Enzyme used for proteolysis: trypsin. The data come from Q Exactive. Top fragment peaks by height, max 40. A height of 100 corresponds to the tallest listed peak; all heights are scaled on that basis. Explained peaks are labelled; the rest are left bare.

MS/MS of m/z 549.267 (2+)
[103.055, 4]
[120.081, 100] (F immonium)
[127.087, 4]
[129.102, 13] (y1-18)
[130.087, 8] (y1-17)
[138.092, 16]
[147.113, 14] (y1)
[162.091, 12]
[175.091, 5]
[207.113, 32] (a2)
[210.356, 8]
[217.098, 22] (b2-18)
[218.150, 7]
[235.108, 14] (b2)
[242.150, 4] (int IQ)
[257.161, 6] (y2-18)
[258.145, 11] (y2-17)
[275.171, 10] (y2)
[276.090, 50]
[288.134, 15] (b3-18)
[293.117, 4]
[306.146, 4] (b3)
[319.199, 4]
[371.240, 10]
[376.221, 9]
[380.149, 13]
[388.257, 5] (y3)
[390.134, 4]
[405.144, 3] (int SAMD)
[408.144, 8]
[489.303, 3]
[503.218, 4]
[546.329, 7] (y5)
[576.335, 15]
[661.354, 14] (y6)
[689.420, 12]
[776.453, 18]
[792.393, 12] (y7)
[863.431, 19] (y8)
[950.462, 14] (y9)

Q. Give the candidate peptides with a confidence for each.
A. FSAMDSAIQK
How sure: very high, 99%

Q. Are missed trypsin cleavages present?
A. Zero missed sites.

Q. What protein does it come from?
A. Flagellar hook-associated protein 2 (fliD, P39738), residues 475 to 484.

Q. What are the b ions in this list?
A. b2 and b3.